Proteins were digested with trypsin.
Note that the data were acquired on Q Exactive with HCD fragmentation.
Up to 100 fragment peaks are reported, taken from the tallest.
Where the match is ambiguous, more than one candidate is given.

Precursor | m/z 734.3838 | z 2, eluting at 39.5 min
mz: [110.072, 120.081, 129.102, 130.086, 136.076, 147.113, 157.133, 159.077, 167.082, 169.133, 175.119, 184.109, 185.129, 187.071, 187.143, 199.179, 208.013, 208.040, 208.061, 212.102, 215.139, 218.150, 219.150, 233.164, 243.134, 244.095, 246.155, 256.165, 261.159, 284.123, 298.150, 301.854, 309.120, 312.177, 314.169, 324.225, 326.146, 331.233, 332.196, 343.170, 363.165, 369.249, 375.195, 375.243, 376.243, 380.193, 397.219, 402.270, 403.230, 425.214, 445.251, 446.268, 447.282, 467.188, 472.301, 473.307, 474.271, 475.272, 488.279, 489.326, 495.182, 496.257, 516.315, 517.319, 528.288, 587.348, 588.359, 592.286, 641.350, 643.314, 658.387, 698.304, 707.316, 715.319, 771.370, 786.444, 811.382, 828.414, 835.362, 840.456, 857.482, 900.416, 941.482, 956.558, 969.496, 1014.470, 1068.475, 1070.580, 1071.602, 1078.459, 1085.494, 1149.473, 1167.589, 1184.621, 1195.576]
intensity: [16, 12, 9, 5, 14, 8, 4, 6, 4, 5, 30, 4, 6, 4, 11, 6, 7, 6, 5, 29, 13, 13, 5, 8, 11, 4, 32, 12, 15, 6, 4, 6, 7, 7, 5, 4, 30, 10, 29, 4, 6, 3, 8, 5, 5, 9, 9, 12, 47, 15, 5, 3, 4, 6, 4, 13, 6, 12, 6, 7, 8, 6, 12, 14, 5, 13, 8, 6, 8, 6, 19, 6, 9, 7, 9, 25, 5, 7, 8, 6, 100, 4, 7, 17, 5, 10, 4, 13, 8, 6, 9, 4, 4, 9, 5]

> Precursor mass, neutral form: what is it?
1466.753 Da = 2 × (m/z − 1.00728).

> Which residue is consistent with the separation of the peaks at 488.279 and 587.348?
For a gap of 99.069, the match is valine (V), with residue mass 99.068.

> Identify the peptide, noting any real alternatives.
DAPNNVAQAVIEAR
Estimated confidence: near certain, 99%

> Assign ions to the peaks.
a2 (159.077), y1 (175.119), b2 (187.071), y2 (246.155), b3 (284.123), internal-IEA (314.169), internal-PNN (326.146), y3 (375.195), internal-PNNV (425.214), y4 (488.279), b5-NH3 (495.182), y5 (587.348), y12^2+ (641.350), y6 (658.387), y7 (786.444), y8-NH3 (840.456), y8 (857.482), y9 (956.558), y10 (1070.580), y11-NH3 (1167.589), y11 (1184.621)

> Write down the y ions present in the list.
y1, y2, y3, y4, y5, y6, y7, y8, y9, y10, y11 and y12.

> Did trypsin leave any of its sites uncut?
It has none.

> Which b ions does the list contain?
b2 and b3.